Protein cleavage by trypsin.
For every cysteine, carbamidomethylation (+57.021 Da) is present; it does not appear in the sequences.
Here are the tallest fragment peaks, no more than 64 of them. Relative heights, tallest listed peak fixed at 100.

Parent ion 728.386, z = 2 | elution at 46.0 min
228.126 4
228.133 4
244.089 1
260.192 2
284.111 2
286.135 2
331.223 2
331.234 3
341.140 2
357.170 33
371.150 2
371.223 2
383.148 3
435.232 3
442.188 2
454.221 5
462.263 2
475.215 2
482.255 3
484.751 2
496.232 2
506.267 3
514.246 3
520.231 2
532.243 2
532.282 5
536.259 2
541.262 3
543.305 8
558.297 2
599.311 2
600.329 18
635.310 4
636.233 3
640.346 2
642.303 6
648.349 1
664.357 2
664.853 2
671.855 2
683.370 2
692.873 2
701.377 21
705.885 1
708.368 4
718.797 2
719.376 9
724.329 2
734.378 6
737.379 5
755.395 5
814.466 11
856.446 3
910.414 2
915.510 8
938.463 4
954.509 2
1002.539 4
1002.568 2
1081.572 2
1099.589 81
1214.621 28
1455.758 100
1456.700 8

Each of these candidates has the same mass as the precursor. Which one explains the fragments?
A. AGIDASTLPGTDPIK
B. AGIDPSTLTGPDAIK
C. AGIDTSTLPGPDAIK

Answer: B (AGIDPSTLTGPDAIK). b and y ions that find a matching peak: 6 for A, 18 for B and 10 for C.

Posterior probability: 0.99
Assignments:
y2: 260.192
y3: 331.234
y5: 543.305
y6: 600.329
y7: 701.377
y8: 814.466
y9: 915.510
y10: 1002.539
y11: 1099.589
y12: 1214.621
y13++: 664.357
y14++: 692.873
b4: 357.170
b5: 454.221
b6: 541.262
b7: 642.303
b8: 755.395
b9: 856.446
y7-H2O: 683.370
y11-H2O: 1081.572
y12-NH3++: 599.311
b8-H2O: 737.379
parent-H2O++: 719.376
parent: 1455.758
int. GPDA: 341.140
Apparently also in the isolation window: INEYGFVEAPYR, 2+, precursor 729.35. Ions: b2 228.133, y3 435.232, y4 506.267, y5 635.310, b6 724.329, y6 734.378, y8 938.463